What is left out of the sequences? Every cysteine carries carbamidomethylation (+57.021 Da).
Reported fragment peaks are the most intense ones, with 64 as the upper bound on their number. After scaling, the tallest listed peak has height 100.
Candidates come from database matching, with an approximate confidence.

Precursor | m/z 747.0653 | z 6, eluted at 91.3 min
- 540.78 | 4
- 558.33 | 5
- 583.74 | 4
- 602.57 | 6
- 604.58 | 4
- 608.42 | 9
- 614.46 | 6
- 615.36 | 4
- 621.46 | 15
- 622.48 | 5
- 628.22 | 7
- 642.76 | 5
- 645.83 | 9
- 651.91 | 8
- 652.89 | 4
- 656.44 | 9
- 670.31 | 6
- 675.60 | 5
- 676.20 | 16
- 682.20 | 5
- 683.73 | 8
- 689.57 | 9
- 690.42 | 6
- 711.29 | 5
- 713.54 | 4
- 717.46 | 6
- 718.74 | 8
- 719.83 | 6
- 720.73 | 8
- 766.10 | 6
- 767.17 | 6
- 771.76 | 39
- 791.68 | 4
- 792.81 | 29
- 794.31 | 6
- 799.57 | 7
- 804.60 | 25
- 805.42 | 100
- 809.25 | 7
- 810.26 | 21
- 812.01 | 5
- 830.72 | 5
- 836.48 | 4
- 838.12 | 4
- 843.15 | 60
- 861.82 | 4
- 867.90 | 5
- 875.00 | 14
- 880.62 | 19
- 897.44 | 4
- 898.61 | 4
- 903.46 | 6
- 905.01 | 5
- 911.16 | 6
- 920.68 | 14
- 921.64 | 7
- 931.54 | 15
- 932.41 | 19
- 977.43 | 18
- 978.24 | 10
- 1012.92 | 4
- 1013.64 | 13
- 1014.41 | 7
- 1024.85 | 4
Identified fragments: 558.33: y5, 608.42: y10²⁺, 931.54: y16²⁺, 897.44: b8, 920.68: b17²⁺
First choice: DKVEKVVVSNKIVGSPCLLTTGQYGWSANMERIMKAQALR - fairly high, 90%
Modified residues: only the fixed ones; Chemical formula: C195H326N56O58S3; Theoretical neutral mass: 4476.3444 Da; Intensity explained: 7%; Bonds covered: 5 of 39; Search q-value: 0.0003; Observed mass: 4476.348 Da; Order taken from the database: D1-V8, S9-C17, L18-Y24, G25-M30, E31-K35, A36-R40

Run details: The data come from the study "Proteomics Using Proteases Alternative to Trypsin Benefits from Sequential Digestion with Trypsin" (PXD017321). Taxon: Schizosaccharomyces pombe OY26. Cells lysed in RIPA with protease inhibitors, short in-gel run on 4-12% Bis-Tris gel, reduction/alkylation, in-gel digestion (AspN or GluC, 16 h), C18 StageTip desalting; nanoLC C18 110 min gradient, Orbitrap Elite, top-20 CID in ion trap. Experimental condition: strain: oy26; material: whole cell lysate; extract: in-gel digest with AspN. Protein digestion was performed with Asp-N. Instrument and fragmentation method: LTQ Orbitrap Elite, CID. Fragment m/z values are accurate only to about 0.5.